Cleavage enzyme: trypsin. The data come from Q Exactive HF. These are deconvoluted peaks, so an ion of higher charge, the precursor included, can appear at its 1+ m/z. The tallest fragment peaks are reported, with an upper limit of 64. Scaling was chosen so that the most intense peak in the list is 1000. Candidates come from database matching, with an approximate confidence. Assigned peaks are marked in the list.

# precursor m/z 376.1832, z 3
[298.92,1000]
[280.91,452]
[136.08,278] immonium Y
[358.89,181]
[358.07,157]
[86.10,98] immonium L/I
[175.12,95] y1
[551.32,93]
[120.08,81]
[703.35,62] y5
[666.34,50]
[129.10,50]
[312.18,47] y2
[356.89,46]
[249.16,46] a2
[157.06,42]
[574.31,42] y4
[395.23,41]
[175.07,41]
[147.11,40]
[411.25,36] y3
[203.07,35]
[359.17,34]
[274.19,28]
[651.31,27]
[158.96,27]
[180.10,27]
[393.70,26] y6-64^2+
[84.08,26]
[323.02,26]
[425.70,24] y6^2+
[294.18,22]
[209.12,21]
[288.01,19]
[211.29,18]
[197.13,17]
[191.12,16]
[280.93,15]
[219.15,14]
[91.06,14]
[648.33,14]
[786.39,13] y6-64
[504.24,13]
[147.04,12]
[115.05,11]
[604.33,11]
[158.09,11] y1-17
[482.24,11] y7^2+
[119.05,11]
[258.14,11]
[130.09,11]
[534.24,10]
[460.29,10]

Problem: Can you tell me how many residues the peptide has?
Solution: Residue count: 8.

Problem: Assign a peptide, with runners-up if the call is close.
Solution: YLM[Oxidation]EYVHR - 99%

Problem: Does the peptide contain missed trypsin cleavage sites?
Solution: There are none.

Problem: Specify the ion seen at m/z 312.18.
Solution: The ion y2 accounts for m/z 312.18: the last 2 residues (HR), charge 1+.

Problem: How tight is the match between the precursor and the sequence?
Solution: The m/z should be 376.1832 in theory, so the error is 0.0 ppm.